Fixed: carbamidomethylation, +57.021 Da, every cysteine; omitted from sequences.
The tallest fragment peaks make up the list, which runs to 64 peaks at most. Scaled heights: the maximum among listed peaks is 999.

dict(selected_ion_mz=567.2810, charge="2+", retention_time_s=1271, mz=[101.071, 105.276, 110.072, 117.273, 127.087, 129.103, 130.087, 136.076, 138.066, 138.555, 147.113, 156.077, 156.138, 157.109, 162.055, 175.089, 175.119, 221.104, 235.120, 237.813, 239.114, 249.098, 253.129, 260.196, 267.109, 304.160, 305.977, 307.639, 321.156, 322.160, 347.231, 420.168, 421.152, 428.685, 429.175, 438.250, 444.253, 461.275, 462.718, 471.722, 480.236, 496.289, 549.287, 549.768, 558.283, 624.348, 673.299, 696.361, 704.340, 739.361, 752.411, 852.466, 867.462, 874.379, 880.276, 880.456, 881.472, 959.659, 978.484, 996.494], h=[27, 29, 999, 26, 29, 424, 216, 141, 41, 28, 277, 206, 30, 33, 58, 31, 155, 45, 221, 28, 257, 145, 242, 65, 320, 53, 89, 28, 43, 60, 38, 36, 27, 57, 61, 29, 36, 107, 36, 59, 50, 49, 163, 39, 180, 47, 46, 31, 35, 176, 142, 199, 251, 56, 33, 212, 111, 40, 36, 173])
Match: HEKYDNSLK
Confidence: almost certain
Molecular formula: C49H76N14O17 | Calculated monoisotopic mass: 1132.5513 Da | Error: -3.4 ppm | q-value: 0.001 | Protein: Glyceraldehyde-3-phosphate dehydrogenase (GAPDH, P04406) | Taxon: Homo sapiens | Observed mass: 1132.547 Da | Order not fixed by the main ion series: Y4-D5
Fragment annotation: 110.072 -> H immonium | 129.103 -> y1-18 | 130.087 -> y1-17 | 136.076 -> Y immonium | 147.113 -> y1 | 239.114 -> a2 | 249.098 -> b2-18 | 260.196 -> y2 | 267.109 -> b2 | 347.231 -> y3 | 428.685 -> b7-18(2+) | 429.175 -> b7-17(2+) | 444.253 -> y4-17 | 461.275 -> y4 | 558.283 -> parent-18(2+) | 673.299 -> b5 | 739.361 -> y6 | 867.462 -> y7 | 874.379 -> b7 | 978.484 -> y8-18 | 996.494 -> y8

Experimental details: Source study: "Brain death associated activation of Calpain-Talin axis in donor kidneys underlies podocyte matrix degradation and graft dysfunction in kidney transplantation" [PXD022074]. Sample origin: Homo sapiens. The sample: run type: fraction series; material: kidney cortex biopsy, pooled; fraction: gel slice 16. Proteins were proteolysed with trypsin. Data were collected on Q Exactive HF.